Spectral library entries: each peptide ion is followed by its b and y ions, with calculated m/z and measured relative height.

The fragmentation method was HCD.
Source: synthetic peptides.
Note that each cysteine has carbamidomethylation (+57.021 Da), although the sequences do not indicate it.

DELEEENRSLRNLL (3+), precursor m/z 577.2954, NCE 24
<peaks>
| 132.102 | 5 | [y1],
| 245.077 | 39 | [b2],
| 245.186 | 1 | [y2],
| 358.161 | 6 | [b3],
| 436.277 | 1 | [y7(2+)],
| 487.203 | 2 | [b4],
| 493.299 | 4 | [y8(2+)],
| 508.220 | 1 | [b8(2+)],
| 515.330 | 1 | [y4],
| 557.820 | 7 | [y9(2+)],
| 616.246 | 1 | [b5],
| 622.341 | 28 | [y10(2+)],
| 628.414 | 1 | [y5],
| 686.863 | 65 | [y11(2+)],
| 715.446 | 1 | [y6],
| 743.405 | 100 | [y12(2+)],
| 799.892 | 5 | [b13(2+)],
| 807.926 | 1 | [y13(2+)]
</peaks>

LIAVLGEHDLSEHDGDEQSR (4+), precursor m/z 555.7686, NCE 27
<peaks>
| 175.119 | 1 | [y1],
| 227.175 | 16 | [b2],
| 298.213 | 3 | [b3],
| 390.210 | 1 | [y3],
| 397.281 | 1 | [b4],
| 472.197 | 4 | [y8(2+)],
| 508.882 | 1 | [y13(3+)],
| 519.252 | 2 | [y4],
| 570.903 | 9 | [y15(3+)],
| 580.234 | 1 | [y10(2+)],
| 608.598 | 24 | [y16(3+)],
| 634.279 | 1 | [y5],
| 636.776 | 2 | [y11(2+)],
| 641.621 | 12 | [y17(3+)],
| 665.300 | 100 | [y18(3+)],
| 691.301 | 3 | [y6],
| 694.290 | 3 | [y12(2+)],
| 702.994 | 11 | [y19(3+)],
| 762.819 | 4 | [y13(2+)],
| 806.328 | 4 | [y7],
| 827.340 | 1 | [y14(2+)],
| 855.851 | 12 | [y15(2+)],
| 912.393 | 12 | [y16(2+)],
| 961.927 | 1 | [y17(2+)],
| 997.446 | 1 | [y18(2+)]
</peaks>

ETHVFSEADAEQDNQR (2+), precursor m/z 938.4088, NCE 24
<peaks>
| 175.119 | 4 | [y1],
| 303.178 | 3 | [y2],
| 368.156 | 43 | [b3],
| 417.220 | 17 | [y3],
| 467.225 | 55 | [b4],
| 532.247 | 3 | [y4],
| 614.293 | 24 | [b5],
| 660.306 | 10 | [y5],
| 701.325 | 6 | [b6],
| 789.349 | 12 | [y6],
| 823.364 | 56 | [y14(2+)],
| 830.368 | 13 | [b7],
| 860.386 | 23 | [y7],
| 873.888 | 17 | [y15(2+)],
| 901.405 | 11 | [b8],
| 975.413 | 18 | [y8],
| 1016.432 | 13 | [b9],
| 1046.450 | 30 | [y9],
| 1087.469 | 7 | [b10],
| 1175.492 | 19 | [y10],
| 1216.512 | 6 | [b11],
| 1262.524 | 48 | [y11],
| 1344.570 | 2 | [b12],
| 1409.593 | 100 | [y12],
| 1459.597 | 6 | [b13],
| 1508.661 | 25 | [y13],
| 1573.640 | 3 | [b14]
</peaks>

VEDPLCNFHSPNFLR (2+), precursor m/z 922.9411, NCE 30
<peaks>
| 175.119 | 14 | [y1],
| 229.118 | 2 | [b2],
| 288.203 | 3 | [y2],
| 344.145 | 8 | [b3],
| 441.198 | 2 | [b4],
| 554.282 | 4 | [b5],
| 646.367 | 20 | [y5],
| 702.846 | 2 | [y11(2+)],
| 714.313 | 3 | [b6],
| 733.399 | 36 | [y6],
| 751.372 | 100 | [y12(2+)],
| 808.886 | 14 | [y13(2+)],
| 870.458 | 23 | [y7],
| 1017.526 | 9 | [y8],
| 1112.483 | 4 | [b9],
| 1131.569 | 13 | [y9],
| 1199.515 | 3 | [b10],
| 1291.600 | 14 | [y10],
| 1501.737 | 3 | [y12]
</peaks>

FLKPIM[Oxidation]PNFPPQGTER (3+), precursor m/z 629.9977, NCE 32
<peaks>
| 175.119 | 12 | [y1],
| 261.160 | 9 | [b2],
| 304.162 | 2 | [y2],
| 344.175 | 16 | [y6(2+)],
| 373.717 | 6 | [b6(2+)],
| 389.255 | 1 | [b3],
| 392.701 | 59 | [y7(2+)],
| 405.209 | 1 | [y3],
| 462.231 | 9 | [y4],
| 479.265 | 4 | [b8(2+)],
| 523.257 | 2 | [y9(2+)],
| 552.799 | 7 | [b9(2+)],
| 571.783 | 3 | [y10(2+)],
| 590.289 | 7 | [y5],
| 599.392 | 4 | [b5],
| 601.326 | 1 | [b10(2+)],
| 687.342 | 60 | [y6],
| 746.427 | 20 | [b6],
| 750.369 | 2 | [y13(2+)],
| 784.395 | 100 | [y7],
| 814.417 | 7 | [y14(2+)],
| 931.463 | 13 | [y8],
| 957.523 | 8 | [b8],
| 1045.506 | 3 | [y9],
| 1104.591 | 5 | [b9],
| 1142.559 | 11 | [y10]
</peaks>

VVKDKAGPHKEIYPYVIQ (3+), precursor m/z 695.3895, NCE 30
<peaks>
| 147.076 | 100 | [y1],
| 199.144 | 5 | [b2],
| 260.160 | 63 | [y2],
| 327.239 | 2 | [b3],
| 359.229 | 2 | [y3],
| 442.266 | 7 | [b4],
| 466.769 | 1 | [b9(2+)],
| 522.292 | 5 | [y4],
| 530.817 | 1 | [b10(2+)],
| 570.361 | 3 | [b5],
| 595.338 | 2 | [b11(2+)],
| 619.345 | 2 | [y5],
| 641.398 | 4 | [b6],
| 651.880 | 5 | [b12(2+)],
| 698.420 | 2 | [b7],
| 733.412 | 21 | [b13(2+)],
| 781.938 | 6 | [b14(2+)],
| 863.470 | 38 | [b15(2+)],
| 913.004 | 71 | [b16(2+)],
| 932.531 | 3 | [b9],
| 969.546 | 14 | [b17(2+)],
| 1060.626 | 1 | [b10],
| 1189.669 | 1 | [b11],
| 1302.753 | 3 | [b12],
| 1465.816 | 5 | [b13]
</peaks>

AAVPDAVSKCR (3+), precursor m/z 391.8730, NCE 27
<peaks>
| 143.081 | 11 | [b2],
| 175.119 | 1 | [y1],
| 232.126 | 1 | [y3(2+)],
| 242.150 | 3 | [b3],
| 275.642 | 1 | [y4(2+)],
| 325.176 | 1 | [y5(2+)],
| 335.150 | 2 | [y2],
| 360.695 | 10 | [y6(2+)],
| 418.208 | 8 | [y7(2+)],
| 463.245 | 3 | [y3],
| 466.735 | 100 | [y8(2+)],
| 516.269 | 12 | [y9(2+)],
| 550.277 | 19 | [y4],
| 551.787 | 1 | [y10(2+)],
| 649.345 | 8 | [y5],
| 720.382 | 12 | [y6],
| 835.409 | 14 | [y7],
| 932.462 | 4 | [y8]
</peaks>

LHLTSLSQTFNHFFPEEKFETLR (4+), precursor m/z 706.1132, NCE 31
<peaks>
| 175.119 | 17 | [y1],
| 251.150 | 100 | [b2],
| 364.234 | 29 | [b3],
| 397.232 | 10 | [y6(2+)],
| 461.753 | 16 | [y7(2+)],
| 465.282 | 3 | [b4],
| 527.268 | 4 | [y12(3+)],
| 552.314 | 5 | [b5],
| 574.801 | 20 | [y9(2+)],
| 648.335 | 9 | [y10(2+)],
| 665.362 | 41 | [y5],
| 690.357 | 6 | [b12(2+)],
| 719.685 | 5 | [y17(3+)],
| 719.697 | 5 | [b18(3+)],
| 721.869 | 6 | [y11(2+)],
| 757.380 | 9 | [y18(3+)],
| 786.390 | 13 | [y19(3+)],
| 790.399 | 11 | [y12(2+)],
| 793.457 | 5 | [y6],
| 820.073 | 13 | [y20(3+)],
| 837.425 | 10 | [b14(2+)],
| 847.420 | 10 | [y13(2+)],
| 857.767 | 9 | [y21(3+)],
| 880.489 | 6 | [b8],
| 920.954 | 7 | [y14(2+)],
| 922.499 | 11 | [y7],
| 971.478 | 12 | [y15(2+)],
| 1035.508 | 5 | [y16(2+)],
| 1079.024 | 16 | [y17(2+)],
| 1079.042 | 16 | [b18(2+)],
| 1148.595 | 15 | [y9],
| 1179.082 | 7 | [y19(2+)],
| 1295.663 | 4 | [y10]
</peaks>

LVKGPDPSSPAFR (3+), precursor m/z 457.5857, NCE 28
<peaks>
| 175.119 | 5 | [y1],
| 213.160 | 18 | [b2],
| 245.642 | 47 | [y4(2+)],
| 248.168 | 1 | [b5(2+)],
| 289.158 | 9 | [y5(2+)],
| 305.682 | 9 | [b6(2+)],
| 322.187 | 5 | [y2],
| 341.255 | 1 | [b3],
| 354.208 | 9 | [b7(2+)],
| 381.201 | 19 | [y7(2+)],
| 393.224 | 18 | [y3],
| 397.724 | 5 | [b8(2+)],
| 398.276 | 3 | [b4],
| 441.240 | 2 | [b9(2+)],
| 490.277 | 100 | [y4],
| 515.751 | 2 | [y10(2+)],
| 577.309 | 53 | [y5],
| 579.799 | 46 | [y11(2+)],
| 610.356 | 34 | [b6],
| 629.333 | 17 | [y12(2+)],
| 664.341 | 27 | [y6],
| 761.394 | 25 | [y7],
| 794.441 | 4 | [b8],
| 876.421 | 1 | [y8],
| 881.473 | 4 | [b9],
| 973.474 | 1 | [y9],
| 1030.495 | 6 | [y10]
</peaks>

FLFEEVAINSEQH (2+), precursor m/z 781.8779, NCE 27
<peaks>
| 156.077 | 12 | [y1],
| 261.160 | 58 | [b2],
| 284.135 | 7 | [y2],
| 408.228 | 17 | [b3],
| 413.178 | 7 | [y3],
| 500.210 | 20 | [y4],
| 537.271 | 13 | [b4],
| 614.253 | 64 | [y5],
| 651.802 | 11 | [y11(2+)],
| 666.313 | 19 | [b5],
| 727.337 | 48 | [y6],
| 765.382 | 14 | [b6],
| 798.374 | 100 | [y7],
| 836.419 | 15 | [b7],
| 897.442 | 57 | [y8],
| 1026.485 | 49 | [y9],
| 1155.528 | 37 | [y10],
| 1302.596 | 51 | [y11]
</peaks>

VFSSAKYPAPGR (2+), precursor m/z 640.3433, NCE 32
<peaks>
| 175.119 | 4 | [y1],
| 232.140 | 1 | [y2],
| 247.144 | 23 | [b2],
| 329.193 | 12 | [y3],
| 330.677 | 1 | [y6(2+)],
| 334.176 | 7 | [b3],
| 394.724 | 3 | [y7(2+)],
| 400.230 | 5 | [y4],
| 421.208 | 2 | [b4],
| 430.243 | 2 | [y8(2+)],
| 473.759 | 5 | [y9(2+)],
| 492.245 | 5 | [b5],
| 497.283 | 100 | [y5],
| 517.275 | 25 | [y10(2+)],
| 590.809 | 25 | [y11(2+)],
| 620.340 | 3 | [b6],
| 660.346 | 66 | [y6],
| 783.404 | 13 | [b7],
| 788.441 | 30 | [y7],
| 859.478 | 16 | [y8],
| 880.456 | 1 | [b8],
| 946.510 | 14 | [y9],
| 951.493 | 2 | [b9],
| 1033.542 | 44 | [y10],
| 1180.611 | 3 | [y11]
</peaks>

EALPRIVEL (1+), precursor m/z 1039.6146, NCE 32
<peaks>
| 201.087 | 8 | [b2],
| 567.325 | 32 | [b5],
| 726.451 | 30 | [y6],
| 779.477 | 14 | [b7],
| 839.535 | 8 | [y7],
| 908.520 | 73 | [b8],
| 910.572 | 100 | [y8]
</peaks>

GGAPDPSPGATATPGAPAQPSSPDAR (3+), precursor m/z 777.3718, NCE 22
<peaks>
| 175.119 | 1 | [y1],
| 186.087 | 3 | [b3],
| 246.156 | 9 | [y2],
| 283.140 | 2 | [b4],
| 365.180 | 22 | [y7(2+)],
| 398.167 | 8 | [b5],
| 429.209 | 4 | [y8(2+)],
| 458.236 | 6 | [y4],
| 513.254 | 86 | [y10(2+)],
| 545.268 | 3 | [y5],
| 548.773 | 4 | [y11(2+)],
| 582.252 | 14 | [b7],
| 625.810 | 50 | [y13(2+)],
| 632.300 | 3 | [y6],
| 676.334 | 7 | [y14(2+)],
| 711.852 | 2 | [y15(2+)],
| 729.353 | 100 | [y7],
| 762.376 | 4 | [y16(2+)],
| 807.363 | 7 | [b10],
| 857.411 | 14 | [y8],
| 874.932 | 9 | [y19(2+)],
| 928.448 | 6 | [y9],
| 966.974 | 5 | [y21(2+)],
| 979.448 | 8 | [b12],
| 1025.501 | 31 | [y10],
| 1080.496 | 32 | [b13],
| 1234.570 | 5 | [b15],
| 1250.612 | 8 | [y13],
| 1305.607 | 46 | [b16],
| 1473.697 | 4 | [b18],
| 1601.755 | 5 | [b19]
</peaks>